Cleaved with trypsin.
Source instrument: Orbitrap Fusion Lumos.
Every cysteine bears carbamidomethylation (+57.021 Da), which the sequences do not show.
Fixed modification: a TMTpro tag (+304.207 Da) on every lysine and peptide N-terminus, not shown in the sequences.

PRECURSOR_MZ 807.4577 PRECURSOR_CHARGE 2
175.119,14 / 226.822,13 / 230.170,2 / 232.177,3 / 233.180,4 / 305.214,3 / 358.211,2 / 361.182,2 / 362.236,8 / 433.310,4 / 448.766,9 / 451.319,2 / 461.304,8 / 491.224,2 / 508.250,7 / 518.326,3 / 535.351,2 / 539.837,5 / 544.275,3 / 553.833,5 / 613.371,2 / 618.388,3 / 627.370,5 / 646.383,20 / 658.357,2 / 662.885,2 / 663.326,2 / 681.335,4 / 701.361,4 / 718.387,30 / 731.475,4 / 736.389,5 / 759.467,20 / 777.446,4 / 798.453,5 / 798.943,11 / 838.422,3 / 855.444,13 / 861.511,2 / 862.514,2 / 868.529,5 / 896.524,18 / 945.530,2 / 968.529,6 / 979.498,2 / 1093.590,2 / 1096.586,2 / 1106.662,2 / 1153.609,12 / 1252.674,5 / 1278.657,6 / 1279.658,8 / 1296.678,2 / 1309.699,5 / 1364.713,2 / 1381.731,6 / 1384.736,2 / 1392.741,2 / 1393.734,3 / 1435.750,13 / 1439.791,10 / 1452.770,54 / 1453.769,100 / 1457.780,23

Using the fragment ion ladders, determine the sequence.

The precursor's neutral mass is 1612.901 Da, given m/z 807.4577 and charge 2+.

We read the y series from the C-terminus, starting from water plus a proton (19.018):
y1 175.119: +156.101 = R
y? 361.182: +186.063 = possibly W, or A + D, or E + G (order not shown)
y? 508.250: +147.068 = F
y? 718.387: +210.137 = possibly L/I + P (order not shown)
y? 855.444: +137.057 = H
y? 968.529: +113.085 = L/I
y? 1096.586: +128.057 = Q
y? 1153.609: +57.023 = G
y? 1252.674: +99.065 = V
The whole peptide (MH+) lies 361.23 above the last y ion, matching G with the terminal +304.21

The b ladder begins at 1.007 (a proton) and is read from the N-terminus:
b1 362.236: +361.229 = G with the terminal +304.21
b2 461.304: +99.068 = V
b3 518.326: +57.022 = G
b4 646.383: +128.057 = Q
b5 759.467: +113.084 = L/I
b6 896.524: +137.057 = H
b8 1106.662: +210.138 = possibly L/I + P (order not shown)
b? 1439.791: +333.129 = possibly F + W, or M(+15.99) + W (order not shown)
Last b ion to whole peptide (MH+, less water): 156.11 = R

The steps fix GVGQLH{210.138}F{186.063}R, where a mass stands for residues that they leave open. I and L are not distinguished.

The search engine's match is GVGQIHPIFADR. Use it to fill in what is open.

210.138: PI, 210.137 by calculation
186.063: AD, 186.064 by calculation
Total: 1612.901 Da calculated, 1612.901 Da from the precursor.

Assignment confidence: 99%
Annotated peaks:
- 175.12: y1+
- 305.21: intact tag
- 358.21: int PIF
- 361.18: y3+
- 362.24: b1+
- 433.31: a2+
- 448.77: b6++
- 461.30: b2+
- 491.22: y4-NH3+
- 508.25: y4+
- 518.33: b3+
- 544.28: int PIFAD
- 553.83: b8++
- 618.39: a4+
- 627.37: b9++
- 646.38: b4+
- 662.89: b10++
- 701.36: y6-NH3+
- 718.39: y6+
- 731.48: a5+
- 759.47: b5+
- 798.45: parent-H2O++
- 798.94: parent-NH3++
- 838.42: y7-NH3+
- 855.44: y7+
- 868.53: a6+
- 896.52: b6+
- 968.53: y8+
- 1096.59: y9+
- 1106.66: b8+
- 1153.61: y10+
- 1252.67: y11+
- 1439.79: b11+